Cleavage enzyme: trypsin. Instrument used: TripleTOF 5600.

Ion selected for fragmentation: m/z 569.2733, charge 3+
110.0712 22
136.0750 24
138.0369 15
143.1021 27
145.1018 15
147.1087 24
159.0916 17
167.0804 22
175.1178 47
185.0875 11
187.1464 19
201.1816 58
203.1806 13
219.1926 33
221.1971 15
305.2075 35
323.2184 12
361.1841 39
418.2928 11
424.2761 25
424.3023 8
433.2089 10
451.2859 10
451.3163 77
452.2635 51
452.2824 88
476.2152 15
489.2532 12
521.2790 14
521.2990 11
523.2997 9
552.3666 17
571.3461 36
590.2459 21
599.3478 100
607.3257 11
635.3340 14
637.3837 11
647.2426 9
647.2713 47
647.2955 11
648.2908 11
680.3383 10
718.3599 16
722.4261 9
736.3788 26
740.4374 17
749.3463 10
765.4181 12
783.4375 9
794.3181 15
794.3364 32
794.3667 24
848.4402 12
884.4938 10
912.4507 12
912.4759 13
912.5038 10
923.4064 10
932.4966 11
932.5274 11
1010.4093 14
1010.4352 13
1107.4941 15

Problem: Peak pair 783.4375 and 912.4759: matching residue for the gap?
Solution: Peak-to-peak difference 129.0384; matches glutamate (E), residue mass 129.0426.

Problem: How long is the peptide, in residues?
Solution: 12 residues.

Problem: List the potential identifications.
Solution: (+304.21)-FFPSEFGNDADR
Confidence in the match: near certain, 99%

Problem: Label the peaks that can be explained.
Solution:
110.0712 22 n/a
136.0750 24 n/a
138.0369 15 n/a
143.1021 27 n/a
145.1018 15 n/a
147.1087 24 n/a
159.0916 17 n/a
167.0804 22 n/a
175.1178 47 y1
185.0875 11 n/a
187.1464 19 n/a
201.1816 58 n/a
203.1806 13 n/a
219.1926 33 n/a
221.1971 15 n/a
305.2075 35 n/a
323.2184 12 n/a
361.1841 39 y3
418.2928 11 n/a
424.2761 25 n/a
424.3023 8 n/a
433.2089 10 n/a
451.2859 10 n/a
451.3163 77 n/a
452.2635 51 n/a
452.2824 88 b1
476.2152 15 y4
489.2532 12 n/a
521.2790 14 n/a
521.2990 11 n/a
523.2997 9 n/a
552.3666 17 n/a
571.3461 36 a2
590.2459 21 y5
599.3478 100 b2
607.3257 11 n/a
635.3340 14 n/a
637.3837 11 n/a
647.2426 9 n/a
647.2713 47 y6
647.2955 11 n/a
648.2908 11 n/a
680.3383 10 n/a
718.3599 16 n/a
722.4261 9 n/a
736.3788 26 n/a
740.4374 17 n/a
749.3463 10 n/a
765.4181 12 b4-H2O
783.4375 9 b4
794.3181 15 n/a
794.3364 32 y7
794.3667 24 n/a
848.4402 12 n/a
884.4938 10 n/a
912.4507 12 n/a
912.4759 13 b5
912.5038 10 n/a
923.4064 10 n/a
932.4966 11 n/a
932.5274 11 n/a
1010.4093 14 y9
1010.4352 13 n/a
1107.4941 15 n/a

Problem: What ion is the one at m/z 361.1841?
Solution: The peak at m/z 361.1841 comes from y3, that is, the last 3 residues (ADR), charge 1+.

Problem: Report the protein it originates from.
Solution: NmrA-like domain-containing protein (Ahy_B03g068096, A0A445A8V9), residues 111 to 122; it is shared, with other genes numbering 1.

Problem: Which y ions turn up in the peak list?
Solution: y1, y3, y4, y5, y6, y7 and y9.